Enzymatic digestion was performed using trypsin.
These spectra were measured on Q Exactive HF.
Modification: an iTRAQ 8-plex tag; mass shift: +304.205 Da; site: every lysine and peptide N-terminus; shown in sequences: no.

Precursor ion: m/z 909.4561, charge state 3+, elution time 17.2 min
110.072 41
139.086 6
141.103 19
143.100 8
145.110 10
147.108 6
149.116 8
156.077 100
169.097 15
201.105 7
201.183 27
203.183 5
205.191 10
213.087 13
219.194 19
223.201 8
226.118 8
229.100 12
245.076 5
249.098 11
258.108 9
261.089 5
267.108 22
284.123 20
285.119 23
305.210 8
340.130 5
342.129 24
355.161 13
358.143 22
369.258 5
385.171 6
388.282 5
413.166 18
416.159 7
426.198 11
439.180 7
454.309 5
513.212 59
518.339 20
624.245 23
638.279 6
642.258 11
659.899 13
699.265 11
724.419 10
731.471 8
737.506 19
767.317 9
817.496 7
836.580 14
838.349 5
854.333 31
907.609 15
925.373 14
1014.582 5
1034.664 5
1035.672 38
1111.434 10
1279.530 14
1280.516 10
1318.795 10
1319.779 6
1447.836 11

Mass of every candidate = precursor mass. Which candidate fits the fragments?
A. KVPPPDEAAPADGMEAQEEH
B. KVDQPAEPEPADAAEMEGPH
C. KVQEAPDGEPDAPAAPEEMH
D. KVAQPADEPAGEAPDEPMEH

It's D: KVAQPADEPAGEAPDEPMEH.

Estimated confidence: 99%
Fragment annotation: 156.077 = y1; 285.119 = y2; 416.159 = y3; 513.212 = y4; 642.258 = y5; 854.333 = y7; 925.373 = y8; 1111.434 = y10; 1279.530 = y12; 737.506 = b1; 369.258 = b1(2+); 836.580 = b2; 907.609 = b3; 454.309 = b3(2+); 1035.672 = b4; 518.339 = b4(2+); 1318.795 = b7; 659.899 = b7(2+); 1447.836 = b8; 724.419 = b8(2+); 267.108 = y2-18; 624.245 = y5-18; 141.103 = int. PA-28; 169.097 = int. PA; 201.105 = int. PM-28; 213.087 = int. PD; 226.118 = int. QP; 229.100 = int. PM; 245.076 = int. DE; 258.108 = int. AGE; 261.089 = int. ME; 284.123 = int. PAD; 340.130 = int. EPM-18; 342.129 = int. DEP; 355.161 = int. EPAG; 358.143 = int. EPM; 413.166 = int. PADE; 426.198 = int. PAGEA; 439.180 = int. PDEP; 699.265 = int. PDEPME; 110.072 = immonium H; 305.210 = tag ion